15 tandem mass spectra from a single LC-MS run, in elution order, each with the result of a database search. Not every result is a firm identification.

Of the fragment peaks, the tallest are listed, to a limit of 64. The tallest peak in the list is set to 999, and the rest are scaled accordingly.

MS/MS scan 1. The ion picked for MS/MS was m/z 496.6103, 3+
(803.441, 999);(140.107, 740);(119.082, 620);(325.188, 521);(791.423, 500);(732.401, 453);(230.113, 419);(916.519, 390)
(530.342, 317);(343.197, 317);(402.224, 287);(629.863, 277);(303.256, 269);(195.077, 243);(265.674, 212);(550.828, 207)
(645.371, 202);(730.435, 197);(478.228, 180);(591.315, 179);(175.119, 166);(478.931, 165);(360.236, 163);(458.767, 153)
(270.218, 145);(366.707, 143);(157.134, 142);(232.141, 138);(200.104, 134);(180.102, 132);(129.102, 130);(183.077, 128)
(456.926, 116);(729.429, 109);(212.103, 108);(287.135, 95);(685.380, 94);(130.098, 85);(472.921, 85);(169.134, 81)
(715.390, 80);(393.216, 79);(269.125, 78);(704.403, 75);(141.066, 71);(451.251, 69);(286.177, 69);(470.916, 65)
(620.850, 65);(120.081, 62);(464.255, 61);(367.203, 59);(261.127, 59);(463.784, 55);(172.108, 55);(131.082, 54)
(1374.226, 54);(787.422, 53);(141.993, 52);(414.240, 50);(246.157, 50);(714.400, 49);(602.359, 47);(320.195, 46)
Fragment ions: 175.12: y1, 232.14: y2, 360.24: y3, 530.34: y5, 265.67: y5^2, 645.37: y6, 732.40: y7, 366.71: y7^2, 803.44: y8, 402.22: y8^2, 916.52: y9, 458.77: y9^2, 550.83: y10^2, 629.86: y12^2, 230.11: b2, 287.14: b3, 685.38: b6, 343.20: b6^2, 172.11: y3-NH3^2, 714.40: y7-H2O, 393.22: y8-H2O^2, 620.85: y12-H2O^2, 212.10: b2-H2O, 269.13: b3-H2O, 286.18: int TK[Propionyl]
Plausible peptides:
* TQGTK[Propionyl]IASDGLKGR | 90%
Protein match: Small ribosomal subunit protein eS1 (RPS3A, P61247)

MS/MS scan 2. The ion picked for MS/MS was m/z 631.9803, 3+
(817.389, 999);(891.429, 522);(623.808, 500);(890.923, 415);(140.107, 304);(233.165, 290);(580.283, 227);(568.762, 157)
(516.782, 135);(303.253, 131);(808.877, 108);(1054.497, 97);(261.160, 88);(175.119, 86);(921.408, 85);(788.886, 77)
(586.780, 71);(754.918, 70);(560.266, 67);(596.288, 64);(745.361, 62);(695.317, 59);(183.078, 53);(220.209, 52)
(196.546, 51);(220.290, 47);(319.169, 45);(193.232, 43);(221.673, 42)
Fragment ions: 175.12: y1, 580.28: y5, 695.32: y6, 921.41: y8, 596.29: y10^2, 745.36: y12^2, 788.89: y13^2, 817.39: y14^2, 890.92: y15^2, 261.16: b2, 808.88: y14-NH3^2, 233.17: a2, 891.43: y15^2+i
Plausible peptides:
* IFGSNK[Propionyl]NRPEDYQGGR | 85%
Protein match: Protein disulfide-isomerase A6 (PDIA6, Q15084)

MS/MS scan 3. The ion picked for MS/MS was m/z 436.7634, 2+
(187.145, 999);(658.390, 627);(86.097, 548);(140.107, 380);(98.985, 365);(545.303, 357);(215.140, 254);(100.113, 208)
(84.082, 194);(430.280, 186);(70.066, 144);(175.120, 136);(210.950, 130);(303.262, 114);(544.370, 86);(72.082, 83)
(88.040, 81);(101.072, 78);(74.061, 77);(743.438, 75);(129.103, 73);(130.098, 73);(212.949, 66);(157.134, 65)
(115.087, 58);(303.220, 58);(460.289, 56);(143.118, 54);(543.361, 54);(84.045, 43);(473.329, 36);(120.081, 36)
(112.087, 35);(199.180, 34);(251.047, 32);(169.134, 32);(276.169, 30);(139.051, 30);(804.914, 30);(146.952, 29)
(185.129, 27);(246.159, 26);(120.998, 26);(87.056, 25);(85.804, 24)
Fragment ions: 175.12: y1, 246.16: y2, 430.28: y3, 545.30: y4, 658.39: y5, 215.14: b2, 74.06: a1, 187.15: a2, 86.10: L/I immonium, 88.04: D immonium, 112.09: R-NH3 immonium
Plausible peptides:
* TLIDK[Propionyl]AR | 90%
Protein match: Proteasome subunit alpha type-5 (PSMA5, P28066)

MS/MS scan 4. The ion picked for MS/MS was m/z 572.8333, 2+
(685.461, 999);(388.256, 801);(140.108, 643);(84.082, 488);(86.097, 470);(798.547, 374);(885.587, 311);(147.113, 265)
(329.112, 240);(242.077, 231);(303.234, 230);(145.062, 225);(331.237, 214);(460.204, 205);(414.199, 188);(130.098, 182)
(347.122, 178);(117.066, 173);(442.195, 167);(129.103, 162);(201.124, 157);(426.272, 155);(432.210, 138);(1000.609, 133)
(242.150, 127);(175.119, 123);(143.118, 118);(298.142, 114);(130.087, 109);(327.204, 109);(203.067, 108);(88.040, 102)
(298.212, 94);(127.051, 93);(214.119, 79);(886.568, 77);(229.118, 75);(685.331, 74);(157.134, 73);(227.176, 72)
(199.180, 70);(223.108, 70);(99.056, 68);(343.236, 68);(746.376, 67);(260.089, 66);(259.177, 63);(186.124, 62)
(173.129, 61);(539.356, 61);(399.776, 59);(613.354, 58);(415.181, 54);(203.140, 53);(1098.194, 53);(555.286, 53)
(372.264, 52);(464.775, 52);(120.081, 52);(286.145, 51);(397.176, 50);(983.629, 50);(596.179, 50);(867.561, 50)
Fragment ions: 147.11: y1, 331.24: y2, 388.26: y3, 685.46: y5, 343.24: y5^2, 798.55: y6, 399.78: y6^2, 885.59: y7, 1000.61: y8, 145.06: b2, 260.09: b3, 347.12: b4, 460.20: b5, 129.10: y1-H2O, 130.09: y1-NH3, 867.56: y7-H2O, 127.05: b2-H2O, 242.08: b3-H2O, 329.11: b4-H2O, 442.20: b5-H2O, 555.29: b6-H2O, 117.07: a2, 432.21: a5, 173.13: int SL-CO, 199.18: int LI-CO, 201.12: int SL, 203.07: int SD, 227.18: int LI, 242.15: int K[Propionyl]G, 298.21: int IK[Propionyl], 426.27: int K[Propionyl]GK[Propionyl], 539.36: int IK[Propionyl]GK[Propionyl], 84.08: K-NH3 immonium, 86.10: L/I immonium, 88.04: D immonium
Plausible peptides:
* GSDSLIK[Propionyl]GK[Propionyl]K | 90%
Protein match: Prohibitin-2 (PHB2, Q99623)

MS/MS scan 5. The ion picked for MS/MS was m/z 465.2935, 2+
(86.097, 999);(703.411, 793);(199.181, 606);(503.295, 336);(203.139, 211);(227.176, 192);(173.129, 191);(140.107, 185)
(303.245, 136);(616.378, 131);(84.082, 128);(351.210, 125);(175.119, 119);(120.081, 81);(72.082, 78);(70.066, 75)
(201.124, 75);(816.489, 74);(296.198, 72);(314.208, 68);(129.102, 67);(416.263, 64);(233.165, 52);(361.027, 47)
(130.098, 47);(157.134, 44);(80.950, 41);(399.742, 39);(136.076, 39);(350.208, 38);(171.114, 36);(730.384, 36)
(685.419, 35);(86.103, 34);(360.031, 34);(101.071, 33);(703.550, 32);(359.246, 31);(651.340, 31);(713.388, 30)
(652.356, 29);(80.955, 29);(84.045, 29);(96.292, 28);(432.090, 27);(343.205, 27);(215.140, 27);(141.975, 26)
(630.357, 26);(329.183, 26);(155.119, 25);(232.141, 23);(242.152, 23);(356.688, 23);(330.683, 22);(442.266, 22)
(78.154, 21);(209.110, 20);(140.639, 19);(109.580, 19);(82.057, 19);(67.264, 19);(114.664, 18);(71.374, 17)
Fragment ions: 175.12: y1, 416.26: y3, 503.30: y4, 616.38: y5, 703.41: y6, 816.49: y7, 227.18: b2, 314.21: b3, 343.21: y6-H2O^2, 399.74: y7-H2O^2, 296.20: b3-H2O, 199.18: a2, 173.13: int LS-CO, 201.12: int LS, 242.15: int GK[Propionyl], 329.18: int SGK[Propionyl], 442.27: int ISGK[Propionyl], 86.10: L/I immonium
Plausible peptides:
* LLSISGK[Propionyl]R | 90%
Protein match: Nucleophosmin (NPM1, P06748)

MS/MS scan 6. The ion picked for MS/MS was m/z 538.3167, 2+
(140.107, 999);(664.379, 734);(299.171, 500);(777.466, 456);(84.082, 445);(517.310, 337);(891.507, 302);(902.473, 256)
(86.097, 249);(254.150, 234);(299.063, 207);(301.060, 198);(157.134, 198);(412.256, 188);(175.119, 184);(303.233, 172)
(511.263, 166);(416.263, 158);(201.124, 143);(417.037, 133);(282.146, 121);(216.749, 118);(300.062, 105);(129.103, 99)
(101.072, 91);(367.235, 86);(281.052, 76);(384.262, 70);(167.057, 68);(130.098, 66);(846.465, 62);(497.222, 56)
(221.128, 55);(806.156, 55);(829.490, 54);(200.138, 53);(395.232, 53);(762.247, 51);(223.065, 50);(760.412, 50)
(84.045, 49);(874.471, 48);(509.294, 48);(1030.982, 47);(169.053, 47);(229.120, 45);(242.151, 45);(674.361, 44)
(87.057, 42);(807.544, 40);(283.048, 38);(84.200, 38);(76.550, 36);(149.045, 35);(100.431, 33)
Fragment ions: 175.12: y1, 416.26: y3, 517.31: y4, 664.38: y5, 777.47: y6, 891.51: y7, 299.17: b2, 412.26: b3, 282.15: b2-NH3, 395.23: b3-NH3, 157.13: a1, 384.26: a3, 242.15: int GK[Propionyl], 86.10: L/I immonium, 87.06: N immonium
Plausible peptides:
* K[Propionyl]NIFTGK[Propionyl]R | 90%
Protein match: Small ribosomal subunit protein mS31 (MRPS31, Q92665)

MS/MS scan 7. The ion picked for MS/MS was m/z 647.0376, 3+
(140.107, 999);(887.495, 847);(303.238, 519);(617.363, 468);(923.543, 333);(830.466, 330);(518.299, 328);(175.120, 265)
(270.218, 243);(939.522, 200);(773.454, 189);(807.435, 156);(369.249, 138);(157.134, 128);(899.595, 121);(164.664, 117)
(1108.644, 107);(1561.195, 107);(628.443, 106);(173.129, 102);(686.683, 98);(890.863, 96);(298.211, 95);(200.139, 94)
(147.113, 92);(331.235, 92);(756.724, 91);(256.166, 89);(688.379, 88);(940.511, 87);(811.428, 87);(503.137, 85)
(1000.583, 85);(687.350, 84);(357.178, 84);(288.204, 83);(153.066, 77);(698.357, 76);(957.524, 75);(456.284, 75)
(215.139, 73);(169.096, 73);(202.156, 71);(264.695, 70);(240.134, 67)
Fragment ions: 175.12: y1, 518.30: y4, 617.36: y5, 773.45: y7, 830.47: y8, 887.50: y9, 1000.58: y10, 298.21: b2, 939.52: b9, 270.22: a2, 256.17: int GVV
Plausible peptides:
* IK[Propionyl]VN[Deamidated]GKAGNLGGGVVTIER | 75%
* IK[Propionyl]VNGKAGN[Deamidated]LGGGVVTIER | 15%
Protein match: Large ribosomal subunit protein eL22 (RPL22, P35268)

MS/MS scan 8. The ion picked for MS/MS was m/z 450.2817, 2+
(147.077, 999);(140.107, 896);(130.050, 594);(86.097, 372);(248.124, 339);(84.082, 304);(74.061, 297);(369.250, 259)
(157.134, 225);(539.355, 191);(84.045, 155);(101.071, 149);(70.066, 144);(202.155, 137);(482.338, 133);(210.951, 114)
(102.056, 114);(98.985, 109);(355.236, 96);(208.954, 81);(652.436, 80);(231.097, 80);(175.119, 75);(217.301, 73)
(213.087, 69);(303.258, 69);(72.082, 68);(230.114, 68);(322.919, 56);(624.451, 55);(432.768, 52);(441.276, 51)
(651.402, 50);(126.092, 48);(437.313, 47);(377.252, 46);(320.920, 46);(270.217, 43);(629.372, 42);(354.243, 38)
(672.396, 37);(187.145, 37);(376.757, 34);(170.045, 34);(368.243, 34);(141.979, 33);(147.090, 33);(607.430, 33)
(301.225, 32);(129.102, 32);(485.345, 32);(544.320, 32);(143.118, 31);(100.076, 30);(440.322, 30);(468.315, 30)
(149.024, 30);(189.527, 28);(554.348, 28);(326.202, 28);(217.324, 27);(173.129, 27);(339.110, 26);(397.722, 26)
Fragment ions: 147.08: y1, 248.12: y2, 369.25: b2, 482.34: b3, 539.36: b4, 652.44: b5, 377.25: b6^2, 130.05: y1-NH3, 230.11: y2-H2O, 231.10: y2-NH3, 368.24: b6-H2O^2, 157.13: a1, 441.28: precursor-H2O^2, 355.24: int K[Propionyl]LG, 74.06: T immonium, 84.05: Q-NH3 immonium, 86.10: L/I immonium, 101.07: Q immonium
Plausible peptides:
* K[Propionyl]K[Propionyl]LGLTQ | 80%
* [Propionyl]-KK[Propionyl]LGLTQ | 5%
Localization is not certain.
Protein match: Solute carrier family 25 member 3 (SLC25A3, Q00325)

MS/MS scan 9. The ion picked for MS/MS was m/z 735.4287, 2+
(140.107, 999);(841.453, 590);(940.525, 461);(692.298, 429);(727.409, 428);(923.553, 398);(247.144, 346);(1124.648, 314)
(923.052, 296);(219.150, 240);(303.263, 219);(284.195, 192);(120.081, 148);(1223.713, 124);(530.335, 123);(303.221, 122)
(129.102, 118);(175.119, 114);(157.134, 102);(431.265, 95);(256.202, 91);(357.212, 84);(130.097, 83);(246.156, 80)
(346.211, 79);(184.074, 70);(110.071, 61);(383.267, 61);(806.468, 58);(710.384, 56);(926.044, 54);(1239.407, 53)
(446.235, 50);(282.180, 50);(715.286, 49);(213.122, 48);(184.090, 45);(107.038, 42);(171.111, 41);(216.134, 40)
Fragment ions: 175.12: y1, 246.16: y2, 446.24: y4, 727.41: y6, 841.45: y7, 940.53: y8, 1124.65: y9, 1223.71: y10, 247.14: b2, 346.21: b3, 530.34: b4, 710.38: y6-NH3, 219.15: a2, 256.20: int VK[Propionyl]-CO, 282.18: int PK[Propionyl], 284.20: int VK[Propionyl], 383.27: int VK[Propionyl]V, 431.27: int FVK[Propionyl], 120.08: F immonium
Plausible peptides:
* VFVK[Propionyl]VNPK[Propionyl]AEAR | 90%
Protein match: Ketosamine-3-kinase (FN3KRP, Q9HA64)

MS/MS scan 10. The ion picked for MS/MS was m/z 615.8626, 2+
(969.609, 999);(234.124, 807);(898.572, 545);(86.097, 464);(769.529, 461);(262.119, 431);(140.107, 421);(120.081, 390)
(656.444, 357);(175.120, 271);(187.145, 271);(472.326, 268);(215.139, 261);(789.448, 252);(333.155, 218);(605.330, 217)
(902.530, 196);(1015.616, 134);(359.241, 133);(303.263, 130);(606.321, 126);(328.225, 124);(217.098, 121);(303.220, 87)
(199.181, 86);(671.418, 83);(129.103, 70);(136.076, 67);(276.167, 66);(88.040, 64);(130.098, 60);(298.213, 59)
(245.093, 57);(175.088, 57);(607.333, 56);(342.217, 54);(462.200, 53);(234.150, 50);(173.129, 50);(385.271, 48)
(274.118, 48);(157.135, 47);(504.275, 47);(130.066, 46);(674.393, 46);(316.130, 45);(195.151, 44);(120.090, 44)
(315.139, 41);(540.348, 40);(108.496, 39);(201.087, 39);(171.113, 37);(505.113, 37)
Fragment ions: 175.12: y1, 359.24: y2, 472.33: y3, 656.44: y4, 769.53: y5, 385.27: y5^2, 898.57: y6, 969.61: y7, 262.12: b2, 333.16: b3, 462.20: b4, 342.22: y2-NH3, 245.09: b2-NH3, 316.13: b3-NH3, 234.12: a2, 201.09: int AE, 298.21: int LK[Propionyl], 86.10: L/I immonium, 120.08: F immonium
Plausible peptides:
* NFAELK[Propionyl]IK[Propionyl]R | 90%
Protein match: Large ribosomal subunit protein uL30 (RPL7, P18124)

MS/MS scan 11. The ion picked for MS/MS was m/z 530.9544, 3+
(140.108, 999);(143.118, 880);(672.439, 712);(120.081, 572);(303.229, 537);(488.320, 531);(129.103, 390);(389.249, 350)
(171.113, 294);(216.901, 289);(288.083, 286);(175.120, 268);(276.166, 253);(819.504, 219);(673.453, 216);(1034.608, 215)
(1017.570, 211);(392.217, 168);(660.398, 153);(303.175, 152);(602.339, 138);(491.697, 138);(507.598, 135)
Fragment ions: 175.12: y1, 276.17: y2, 389.25: y3, 488.32: y4, 672.44: y5, 819.50: y6, 1034.61: y8, 171.11: b2, 1017.57: y8-NH3, 143.12: a2, 288.08: int DDG, 120.08: F immonium
Plausible peptides:
* AVDDGVNTFK[Propionyl]VLTR | 90%
Protein match: T-complex protein 1 subunit theta (CCT8, P50990)

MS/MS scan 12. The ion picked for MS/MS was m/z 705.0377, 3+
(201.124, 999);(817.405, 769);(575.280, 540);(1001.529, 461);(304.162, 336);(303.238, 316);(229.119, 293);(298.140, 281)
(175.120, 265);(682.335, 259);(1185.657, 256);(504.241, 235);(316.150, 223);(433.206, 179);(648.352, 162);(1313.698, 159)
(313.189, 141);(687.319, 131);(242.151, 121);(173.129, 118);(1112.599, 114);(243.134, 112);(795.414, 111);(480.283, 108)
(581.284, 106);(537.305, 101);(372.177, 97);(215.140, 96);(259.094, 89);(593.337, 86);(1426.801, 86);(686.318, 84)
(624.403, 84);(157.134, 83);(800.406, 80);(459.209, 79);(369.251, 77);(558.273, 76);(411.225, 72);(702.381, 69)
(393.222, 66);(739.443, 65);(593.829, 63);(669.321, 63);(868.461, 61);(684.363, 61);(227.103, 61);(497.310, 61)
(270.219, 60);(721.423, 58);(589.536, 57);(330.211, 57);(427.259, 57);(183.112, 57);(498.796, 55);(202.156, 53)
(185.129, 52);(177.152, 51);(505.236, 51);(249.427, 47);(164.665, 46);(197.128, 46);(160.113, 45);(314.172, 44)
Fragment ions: 175.12: y1, 304.16: y2, 433.21: y3, 504.24: y4, 575.28: y5, 817.41: y7, 1001.53: y8, 1185.66: y9, 593.34: y9^2, 1313.70: y10, 1426.80: y11, 229.12: b2, 316.15: b3, 558.27: b5, 687.32: b6, 800.41: b7, 1112.60: b9, 686.32: y6-H2O, 648.35: y10-H2O^2, 298.14: b3-H2O, 411.23: b4-H2O, 669.32: b6-H2O, 201.12: a2, 215.14: int LE-CO, 242.15: int IQ, 243.13: int LE, 259.09: int EE, 313.19: int QK[Propionyl], 314.17: int LEA, 369.25: int K[Propionyl]K[Propionyl], 372.18: int LEE, 427.26: int K[Propionyl]LE, 459.21: int SLEE, 497.31: int QK[Propionyl]K[Propionyl]
Plausible peptides:
* DLSLEEIQK[Propionyl]K[Propionyl]LEAAEER | 90%

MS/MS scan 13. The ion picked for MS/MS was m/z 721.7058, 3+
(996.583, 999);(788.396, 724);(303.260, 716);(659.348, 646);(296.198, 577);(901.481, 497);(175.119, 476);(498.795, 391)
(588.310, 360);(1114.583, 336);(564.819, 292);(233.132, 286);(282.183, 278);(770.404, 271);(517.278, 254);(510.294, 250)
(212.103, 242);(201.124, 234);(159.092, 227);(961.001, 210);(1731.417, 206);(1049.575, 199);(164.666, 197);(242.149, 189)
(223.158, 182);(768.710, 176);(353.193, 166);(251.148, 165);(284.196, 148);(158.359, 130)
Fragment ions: 175.12: y1, 517.28: y4, 588.31: y5, 659.35: y6, 788.40: y7, 901.48: y8, 770.40: b6, 233.13: a2, 510.29: int PK[Propionyl]VE, 159.09: W immonium
Plausible peptides:
* M[Oxidation]IPK[Propionyl]VEWSAFLEAADNLR selected as M+1 | 40%

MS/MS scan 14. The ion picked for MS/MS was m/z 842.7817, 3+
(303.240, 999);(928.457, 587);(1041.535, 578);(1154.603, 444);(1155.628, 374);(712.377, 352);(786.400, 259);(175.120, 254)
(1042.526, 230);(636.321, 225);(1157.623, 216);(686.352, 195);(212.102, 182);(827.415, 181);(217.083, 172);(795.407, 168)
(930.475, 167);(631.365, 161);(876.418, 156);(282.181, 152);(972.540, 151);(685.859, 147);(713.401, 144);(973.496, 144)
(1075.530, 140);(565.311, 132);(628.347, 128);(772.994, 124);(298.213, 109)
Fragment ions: 175.12: y1, 565.31: y5, 712.38: y6, 827.42: y7, 928.46: y8, 1041.54: y9, 1154.60: y10, 217.08: b2, 876.42: b7, 636.32: b10^2, 685.86: b11^2, 282.18: int PK[Propionyl]
Plausible peptides:
* TDLFQRDPK[Propionyl]NVLITDFFGSVR selected as M+2 | 90%
Protein match: GPI-anchor transamidase (PIGK, Q92643)

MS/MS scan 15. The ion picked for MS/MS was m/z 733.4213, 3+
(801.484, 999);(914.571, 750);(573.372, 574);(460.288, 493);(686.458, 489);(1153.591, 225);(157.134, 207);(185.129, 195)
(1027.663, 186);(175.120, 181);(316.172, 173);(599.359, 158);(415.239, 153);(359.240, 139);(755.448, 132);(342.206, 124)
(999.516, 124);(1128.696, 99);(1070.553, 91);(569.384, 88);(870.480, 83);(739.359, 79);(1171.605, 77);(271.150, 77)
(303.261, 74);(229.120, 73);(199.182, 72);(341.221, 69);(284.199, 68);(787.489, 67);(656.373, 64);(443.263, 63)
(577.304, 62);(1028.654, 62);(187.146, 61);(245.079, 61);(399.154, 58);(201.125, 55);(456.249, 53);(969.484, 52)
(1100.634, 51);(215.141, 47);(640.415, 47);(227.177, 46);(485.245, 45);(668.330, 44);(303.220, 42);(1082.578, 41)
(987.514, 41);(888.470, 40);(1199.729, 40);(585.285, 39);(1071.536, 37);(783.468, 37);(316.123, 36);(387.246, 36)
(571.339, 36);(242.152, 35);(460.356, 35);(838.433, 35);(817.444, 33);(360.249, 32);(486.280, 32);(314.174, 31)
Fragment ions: 175.12: y1, 359.24: y2, 460.29: y3, 573.37: y4, 686.46: y5, 801.48: y6, 914.57: y7, 1027.66: y8, 1128.70: y9, 1199.73: y10, 185.13: b2, 316.17: b3, 415.24: b4, 599.36: b5, 656.37: b6, 755.45: b7, 870.48: b8, 999.52: b9, 1070.55: b10, 1171.61: b11, 443.26: y3-NH3, 783.47: y6-H2O, 1153.59: b11-H2O, 577.30: b11-H2O^2, 157.13: a2, 387.25: a4, 187.15: int TI-CO, 199.18: int II-CO, 201.13: int ID-CO, 215.14: int TI, 227.18: int II, 229.12: int ID, 242.15: int K[Propionyl]G, 245.08: int DE, 284.20: int VK[Propionyl], 341.22: int VK[Propionyl]G, 456.25: int K[Propionyl]GVD
Plausible peptides:
* AIMVK[Propionyl]GVDEATIIDILTK[Propionyl]R | 90%
Protein match: Annexin A1 (ANXA1, P04083)

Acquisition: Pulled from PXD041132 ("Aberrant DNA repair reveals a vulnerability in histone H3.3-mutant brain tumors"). The biological source of the sample is Homo sapiens. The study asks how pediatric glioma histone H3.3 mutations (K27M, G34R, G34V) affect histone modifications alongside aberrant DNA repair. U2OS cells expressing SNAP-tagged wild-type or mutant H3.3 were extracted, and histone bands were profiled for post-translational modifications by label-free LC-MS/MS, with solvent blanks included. Conditions of this sample: run type: blank. The protein sample was treated with trypsin for digestion. The instrument was Q Exactive HF, and the fragmentation method was HCD.